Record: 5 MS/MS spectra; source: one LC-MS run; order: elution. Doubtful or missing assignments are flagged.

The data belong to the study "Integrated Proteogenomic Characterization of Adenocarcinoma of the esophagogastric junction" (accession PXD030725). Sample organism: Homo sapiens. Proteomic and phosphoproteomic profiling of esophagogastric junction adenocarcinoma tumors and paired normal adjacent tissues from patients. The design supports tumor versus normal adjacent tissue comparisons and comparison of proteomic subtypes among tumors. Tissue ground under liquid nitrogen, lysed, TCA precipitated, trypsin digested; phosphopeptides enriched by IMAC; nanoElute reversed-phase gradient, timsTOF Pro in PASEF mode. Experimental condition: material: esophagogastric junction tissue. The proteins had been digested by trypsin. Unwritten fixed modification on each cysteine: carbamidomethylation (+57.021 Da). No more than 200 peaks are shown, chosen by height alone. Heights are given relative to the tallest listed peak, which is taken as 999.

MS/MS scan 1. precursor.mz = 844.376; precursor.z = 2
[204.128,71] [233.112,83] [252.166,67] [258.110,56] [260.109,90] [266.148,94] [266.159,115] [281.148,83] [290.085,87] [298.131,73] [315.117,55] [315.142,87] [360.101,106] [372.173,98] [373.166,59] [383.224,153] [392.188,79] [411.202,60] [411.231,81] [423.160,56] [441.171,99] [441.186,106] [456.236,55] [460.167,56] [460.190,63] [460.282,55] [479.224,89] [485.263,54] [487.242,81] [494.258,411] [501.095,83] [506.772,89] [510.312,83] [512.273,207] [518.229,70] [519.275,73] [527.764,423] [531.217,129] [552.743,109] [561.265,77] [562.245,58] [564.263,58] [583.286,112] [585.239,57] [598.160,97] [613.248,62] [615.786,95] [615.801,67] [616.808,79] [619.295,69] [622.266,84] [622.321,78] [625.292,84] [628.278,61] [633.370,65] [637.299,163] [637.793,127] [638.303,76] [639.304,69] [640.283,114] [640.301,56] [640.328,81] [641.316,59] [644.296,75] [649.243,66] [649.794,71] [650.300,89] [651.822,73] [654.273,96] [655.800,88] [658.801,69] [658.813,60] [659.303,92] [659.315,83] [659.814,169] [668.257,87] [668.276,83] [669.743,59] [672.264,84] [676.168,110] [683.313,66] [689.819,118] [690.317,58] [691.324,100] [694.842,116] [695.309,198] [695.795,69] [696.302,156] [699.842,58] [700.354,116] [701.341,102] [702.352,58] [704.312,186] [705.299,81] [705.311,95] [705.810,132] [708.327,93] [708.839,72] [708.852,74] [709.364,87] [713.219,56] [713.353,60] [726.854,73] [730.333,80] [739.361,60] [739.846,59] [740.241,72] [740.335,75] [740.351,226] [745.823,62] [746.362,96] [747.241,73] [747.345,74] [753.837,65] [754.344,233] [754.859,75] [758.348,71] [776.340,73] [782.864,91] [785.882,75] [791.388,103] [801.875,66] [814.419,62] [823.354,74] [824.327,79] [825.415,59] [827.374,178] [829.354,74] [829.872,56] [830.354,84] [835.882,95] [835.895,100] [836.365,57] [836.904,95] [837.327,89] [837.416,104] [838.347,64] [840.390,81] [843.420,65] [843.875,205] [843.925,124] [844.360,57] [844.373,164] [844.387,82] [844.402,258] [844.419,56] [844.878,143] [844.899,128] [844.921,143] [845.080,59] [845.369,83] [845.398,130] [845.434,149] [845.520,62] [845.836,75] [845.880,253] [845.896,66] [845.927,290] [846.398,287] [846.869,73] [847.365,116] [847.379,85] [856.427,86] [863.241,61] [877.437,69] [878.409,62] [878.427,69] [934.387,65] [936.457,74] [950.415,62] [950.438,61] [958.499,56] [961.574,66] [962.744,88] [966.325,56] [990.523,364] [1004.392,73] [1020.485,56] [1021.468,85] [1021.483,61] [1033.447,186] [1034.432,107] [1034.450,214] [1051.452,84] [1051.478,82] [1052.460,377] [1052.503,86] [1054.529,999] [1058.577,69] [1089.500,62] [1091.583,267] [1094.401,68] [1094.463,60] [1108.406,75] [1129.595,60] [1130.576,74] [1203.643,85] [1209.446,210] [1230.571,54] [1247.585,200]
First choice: ECLQHPGGATPVCVY
Conf.: 0.55
Annotated peaks:
mz,ion
1034.450,b10-H2O 13C
1247.585,b12
695.309,b13-H2O^2
704.312,b13^2
1033.447,b10-H2O
844.373,prec^2
637.299,y5
531.217,b4
640.283,a5
1034.432,b10-NH3
441.186,y3
791.388,y7-H2O
691.324,y13-NH3^2
615.786,b12-NH3^2
835.882,prec-NH3^2
290.085,b2
1051.452,b10
281.148,y2
668.276,b5
638.303,y5 13C
695.795,b13-NH3^2
753.837,b14^2
950.415,b9
1021.483,y10 13C
699.842,y13^2
1020.485,y10
1230.571,b12-NH3

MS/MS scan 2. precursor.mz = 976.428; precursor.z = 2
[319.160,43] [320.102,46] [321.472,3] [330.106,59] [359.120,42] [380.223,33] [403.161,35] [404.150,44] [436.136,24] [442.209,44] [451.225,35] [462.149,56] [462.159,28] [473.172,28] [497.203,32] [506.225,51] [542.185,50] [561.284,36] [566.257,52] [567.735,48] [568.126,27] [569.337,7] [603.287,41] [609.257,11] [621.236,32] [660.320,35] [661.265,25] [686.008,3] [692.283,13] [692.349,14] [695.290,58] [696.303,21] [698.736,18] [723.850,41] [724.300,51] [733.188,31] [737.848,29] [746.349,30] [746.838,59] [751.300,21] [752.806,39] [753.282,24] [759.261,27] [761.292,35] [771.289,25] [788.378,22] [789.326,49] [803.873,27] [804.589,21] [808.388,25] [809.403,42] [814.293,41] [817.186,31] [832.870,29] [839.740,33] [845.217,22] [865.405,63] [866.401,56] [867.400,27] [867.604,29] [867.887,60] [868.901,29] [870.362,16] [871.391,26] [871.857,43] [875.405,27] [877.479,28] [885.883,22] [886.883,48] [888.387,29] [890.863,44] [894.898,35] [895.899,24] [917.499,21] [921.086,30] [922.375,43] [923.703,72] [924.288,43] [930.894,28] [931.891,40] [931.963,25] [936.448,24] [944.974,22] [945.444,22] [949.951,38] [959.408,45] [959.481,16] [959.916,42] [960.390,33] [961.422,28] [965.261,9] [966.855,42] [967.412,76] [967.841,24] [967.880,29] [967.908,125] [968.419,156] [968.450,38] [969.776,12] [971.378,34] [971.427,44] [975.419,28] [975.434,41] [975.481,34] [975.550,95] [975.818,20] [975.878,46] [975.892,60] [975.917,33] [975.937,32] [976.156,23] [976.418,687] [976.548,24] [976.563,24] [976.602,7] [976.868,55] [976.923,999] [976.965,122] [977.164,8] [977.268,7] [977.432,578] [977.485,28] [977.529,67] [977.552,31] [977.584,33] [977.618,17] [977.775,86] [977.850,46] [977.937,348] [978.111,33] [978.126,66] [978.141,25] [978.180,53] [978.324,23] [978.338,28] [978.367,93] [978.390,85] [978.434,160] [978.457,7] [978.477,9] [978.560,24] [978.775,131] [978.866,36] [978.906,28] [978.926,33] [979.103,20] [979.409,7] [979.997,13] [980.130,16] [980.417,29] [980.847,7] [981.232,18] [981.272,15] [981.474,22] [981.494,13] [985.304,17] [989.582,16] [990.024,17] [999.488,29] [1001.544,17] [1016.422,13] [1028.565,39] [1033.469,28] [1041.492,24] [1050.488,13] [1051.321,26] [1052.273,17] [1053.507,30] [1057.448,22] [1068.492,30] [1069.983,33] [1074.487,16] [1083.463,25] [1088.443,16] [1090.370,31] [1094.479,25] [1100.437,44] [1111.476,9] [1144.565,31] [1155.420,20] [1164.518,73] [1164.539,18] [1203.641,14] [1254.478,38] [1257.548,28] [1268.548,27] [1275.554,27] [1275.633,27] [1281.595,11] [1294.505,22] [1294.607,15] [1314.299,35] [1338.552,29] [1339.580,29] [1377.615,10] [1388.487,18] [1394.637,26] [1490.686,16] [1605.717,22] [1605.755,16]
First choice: W[Dioxidation]ENPTQNNAGLEDFER
Conf.: 0.40
Annotated peaks:
mz,ion
976.418,prec^2
967.908,prec-NH3^2
967.412,prec-H2O^2
1164.518,y10
865.405,y7
330.106,b2-H2O
695.290,y5
866.401,y7 13C
566.257,y4
542.185,b4-NH3
451.225,y3
1033.469,y9-NH3
1257.548,b11
462.159,b3
867.400,y7 13C2
1275.554,y11-NH3
771.289,b6-NH3
808.388,y6
936.448,y8
1490.686,y13
1016.422,b8
1050.488,y9

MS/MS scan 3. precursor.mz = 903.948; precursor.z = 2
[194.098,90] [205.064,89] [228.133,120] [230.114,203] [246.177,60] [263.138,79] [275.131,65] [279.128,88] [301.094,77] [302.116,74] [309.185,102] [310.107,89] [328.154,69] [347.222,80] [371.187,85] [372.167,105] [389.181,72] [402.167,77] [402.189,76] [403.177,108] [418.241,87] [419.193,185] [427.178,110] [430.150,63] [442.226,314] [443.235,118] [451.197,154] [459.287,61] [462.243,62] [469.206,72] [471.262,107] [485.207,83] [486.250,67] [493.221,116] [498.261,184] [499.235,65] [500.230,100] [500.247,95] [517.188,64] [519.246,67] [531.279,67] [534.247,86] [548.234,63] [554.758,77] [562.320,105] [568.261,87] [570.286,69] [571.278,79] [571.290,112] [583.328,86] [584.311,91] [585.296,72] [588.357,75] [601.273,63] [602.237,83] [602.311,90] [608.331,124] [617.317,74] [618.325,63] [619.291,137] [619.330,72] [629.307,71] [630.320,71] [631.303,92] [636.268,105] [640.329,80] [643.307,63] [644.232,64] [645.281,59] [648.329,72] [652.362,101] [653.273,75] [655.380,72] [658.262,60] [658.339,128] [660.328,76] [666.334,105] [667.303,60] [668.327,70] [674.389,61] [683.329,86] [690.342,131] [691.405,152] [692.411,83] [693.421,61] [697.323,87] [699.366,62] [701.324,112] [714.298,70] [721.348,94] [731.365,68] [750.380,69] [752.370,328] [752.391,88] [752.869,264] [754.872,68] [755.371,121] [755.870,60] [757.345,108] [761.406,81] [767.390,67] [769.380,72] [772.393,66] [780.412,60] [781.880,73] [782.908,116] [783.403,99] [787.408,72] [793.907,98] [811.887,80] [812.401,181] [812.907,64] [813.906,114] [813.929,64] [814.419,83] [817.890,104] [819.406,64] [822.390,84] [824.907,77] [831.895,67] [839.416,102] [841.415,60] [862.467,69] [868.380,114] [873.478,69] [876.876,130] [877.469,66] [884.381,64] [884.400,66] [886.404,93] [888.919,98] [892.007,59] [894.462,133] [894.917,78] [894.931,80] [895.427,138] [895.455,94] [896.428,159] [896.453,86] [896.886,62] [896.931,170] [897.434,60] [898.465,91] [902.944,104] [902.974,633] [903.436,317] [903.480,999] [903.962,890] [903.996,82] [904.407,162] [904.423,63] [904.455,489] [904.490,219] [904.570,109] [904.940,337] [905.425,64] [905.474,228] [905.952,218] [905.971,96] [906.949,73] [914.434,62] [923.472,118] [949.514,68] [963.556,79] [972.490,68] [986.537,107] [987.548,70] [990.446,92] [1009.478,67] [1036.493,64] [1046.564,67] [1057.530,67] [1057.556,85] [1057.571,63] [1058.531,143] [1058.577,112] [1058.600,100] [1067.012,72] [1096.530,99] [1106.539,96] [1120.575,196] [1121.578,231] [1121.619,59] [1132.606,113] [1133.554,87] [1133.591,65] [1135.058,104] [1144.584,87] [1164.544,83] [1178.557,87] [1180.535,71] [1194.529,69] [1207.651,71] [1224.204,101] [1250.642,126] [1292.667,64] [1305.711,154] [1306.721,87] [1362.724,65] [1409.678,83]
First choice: unassigned

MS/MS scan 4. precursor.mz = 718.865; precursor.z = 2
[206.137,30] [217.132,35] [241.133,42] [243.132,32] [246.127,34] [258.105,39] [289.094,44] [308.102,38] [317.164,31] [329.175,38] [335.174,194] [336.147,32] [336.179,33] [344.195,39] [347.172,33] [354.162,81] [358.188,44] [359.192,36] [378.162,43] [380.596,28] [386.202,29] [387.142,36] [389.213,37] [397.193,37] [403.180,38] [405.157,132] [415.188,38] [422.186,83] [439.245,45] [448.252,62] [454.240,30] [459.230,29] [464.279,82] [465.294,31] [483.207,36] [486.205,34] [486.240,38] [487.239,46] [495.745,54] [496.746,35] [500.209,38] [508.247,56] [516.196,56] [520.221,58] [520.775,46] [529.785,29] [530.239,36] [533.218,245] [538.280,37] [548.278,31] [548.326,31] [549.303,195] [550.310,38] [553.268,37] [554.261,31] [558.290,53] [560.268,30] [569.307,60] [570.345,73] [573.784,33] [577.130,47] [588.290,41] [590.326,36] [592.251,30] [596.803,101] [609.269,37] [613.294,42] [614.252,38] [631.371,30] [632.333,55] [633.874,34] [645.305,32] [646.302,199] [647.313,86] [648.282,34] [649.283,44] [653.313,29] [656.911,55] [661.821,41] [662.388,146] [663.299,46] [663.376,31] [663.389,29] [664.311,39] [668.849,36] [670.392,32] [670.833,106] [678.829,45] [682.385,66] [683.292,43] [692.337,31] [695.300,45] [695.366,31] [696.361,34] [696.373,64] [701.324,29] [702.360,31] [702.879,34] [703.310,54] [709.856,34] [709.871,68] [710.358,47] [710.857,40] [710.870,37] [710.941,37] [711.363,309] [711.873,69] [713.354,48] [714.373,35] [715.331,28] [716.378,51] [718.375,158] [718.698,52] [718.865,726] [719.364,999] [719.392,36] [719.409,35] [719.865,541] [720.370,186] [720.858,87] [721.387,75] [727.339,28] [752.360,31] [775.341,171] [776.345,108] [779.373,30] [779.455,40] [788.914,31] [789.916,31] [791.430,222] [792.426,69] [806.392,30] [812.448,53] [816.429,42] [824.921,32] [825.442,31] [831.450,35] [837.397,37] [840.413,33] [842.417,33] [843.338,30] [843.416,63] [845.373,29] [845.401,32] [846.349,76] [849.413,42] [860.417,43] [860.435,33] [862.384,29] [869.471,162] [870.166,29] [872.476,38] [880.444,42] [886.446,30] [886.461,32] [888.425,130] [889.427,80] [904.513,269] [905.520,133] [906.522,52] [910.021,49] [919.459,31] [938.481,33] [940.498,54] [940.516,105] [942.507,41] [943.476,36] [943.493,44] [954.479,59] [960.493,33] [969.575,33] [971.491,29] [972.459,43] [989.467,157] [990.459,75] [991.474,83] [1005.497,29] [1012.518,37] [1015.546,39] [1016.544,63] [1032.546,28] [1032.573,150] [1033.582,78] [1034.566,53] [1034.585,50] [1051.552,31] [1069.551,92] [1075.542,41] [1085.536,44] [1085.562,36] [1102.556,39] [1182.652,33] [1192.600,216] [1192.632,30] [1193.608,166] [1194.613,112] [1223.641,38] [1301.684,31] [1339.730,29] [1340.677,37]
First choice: PFCQLEITLMGK
Conf.: 0.99
Elemental formula: C64H105N15O18S2
Source protein: Cullin-5 (CUL5, Q93034)
Residues: 110-121
Annotated peaks:
mz,ion
719.364,prec^2 13C
718.865,prec^2
719.865,prec^2 13C2
904.513,y8
533.218,b4
791.430,y7
1192.600,y10
646.302,b5
549.303,y5
335.174,y3
720.370,prec^2 13C3
775.341,b6
1193.608,y10 13C
989.467,b8
1032.573,y9
662.388,y6
905.520,y8 13C
405.157,b3
888.425,b7
1194.613,y10 13C2
776.345,b6 13C
596.803,y10^2
889.427,b7 13C
1033.582,y9 13C
448.252,y4
906.522,y8 13C2
1034.585,y9 13C2
710.358,prec-NH3^2
1085.536,b9-NH3
289.094,int(CQ)
588.290,y10-NH3^2
661.821,y11-NH3^2
710.857,prec-NH3^2 13C
1102.556,b9
1015.546,y9-NH3
550.310,y5 13C
387.142,b3-H2O
217.132,a2
709.856,prec-H2O^2
860.435,a7
336.179,y3 13C
243.132,int(LE)
317.164,y3-H2O
663.389,y6 13C

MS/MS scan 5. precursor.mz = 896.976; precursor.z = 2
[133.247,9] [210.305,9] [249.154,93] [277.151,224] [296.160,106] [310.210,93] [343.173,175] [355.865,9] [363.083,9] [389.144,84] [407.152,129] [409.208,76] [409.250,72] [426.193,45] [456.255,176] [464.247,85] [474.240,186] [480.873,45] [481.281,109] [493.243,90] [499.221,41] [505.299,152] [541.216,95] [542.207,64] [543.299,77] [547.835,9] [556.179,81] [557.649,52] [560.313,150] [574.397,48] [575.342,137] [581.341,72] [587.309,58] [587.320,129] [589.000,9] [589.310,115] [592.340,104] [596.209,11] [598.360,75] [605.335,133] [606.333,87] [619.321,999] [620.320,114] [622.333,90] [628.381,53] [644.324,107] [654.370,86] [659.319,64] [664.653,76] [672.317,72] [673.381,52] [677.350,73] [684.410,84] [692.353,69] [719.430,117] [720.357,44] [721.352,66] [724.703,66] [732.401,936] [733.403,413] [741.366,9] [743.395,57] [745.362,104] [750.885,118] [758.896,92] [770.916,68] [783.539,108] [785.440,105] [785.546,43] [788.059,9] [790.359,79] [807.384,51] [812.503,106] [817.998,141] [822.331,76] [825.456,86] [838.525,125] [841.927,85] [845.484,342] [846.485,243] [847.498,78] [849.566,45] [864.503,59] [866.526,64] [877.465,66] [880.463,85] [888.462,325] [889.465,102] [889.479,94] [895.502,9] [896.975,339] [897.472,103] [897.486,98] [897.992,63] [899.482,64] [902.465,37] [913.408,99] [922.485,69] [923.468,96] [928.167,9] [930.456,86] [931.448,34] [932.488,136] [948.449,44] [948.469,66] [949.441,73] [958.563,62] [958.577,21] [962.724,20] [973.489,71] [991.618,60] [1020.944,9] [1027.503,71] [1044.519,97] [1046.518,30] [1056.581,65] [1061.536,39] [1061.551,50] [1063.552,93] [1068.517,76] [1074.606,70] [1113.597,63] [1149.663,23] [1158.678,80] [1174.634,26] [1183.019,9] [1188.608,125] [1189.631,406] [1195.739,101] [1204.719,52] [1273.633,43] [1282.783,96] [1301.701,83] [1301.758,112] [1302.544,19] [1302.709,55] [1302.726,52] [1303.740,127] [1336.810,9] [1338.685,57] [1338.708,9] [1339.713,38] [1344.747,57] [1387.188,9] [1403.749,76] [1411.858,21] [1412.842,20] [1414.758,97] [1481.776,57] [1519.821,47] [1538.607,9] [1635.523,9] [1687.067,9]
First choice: LYNTLDDLLLYIN[Ammonia-loss]AR
Conf.: 0.70
Annotated peaks:
mz,ion
619.321,y5
732.401,y6
733.403,y6 13C
845.484,y7
896.975,prec^2
888.462,prec-NH3^2
846.485,y7 13C
277.151,b2
474.240,b4-H2O
456.255,y4
343.173,y3
605.335,b5
587.320,b5-H2O
1188.608,y10
620.320,y5 13C
897.472,prec^2 13C
1044.519,b9-NH3
758.896,y13^2
606.333,b5 13C
930.456,b8-H2O
1301.701,y11
692.353,a6
948.469,b8
1056.581,y9-NH3
958.563,y8
1302.709,y11 13C
1061.551,b9
720.357,b6
931.448,b8-NH3
1174.634,b10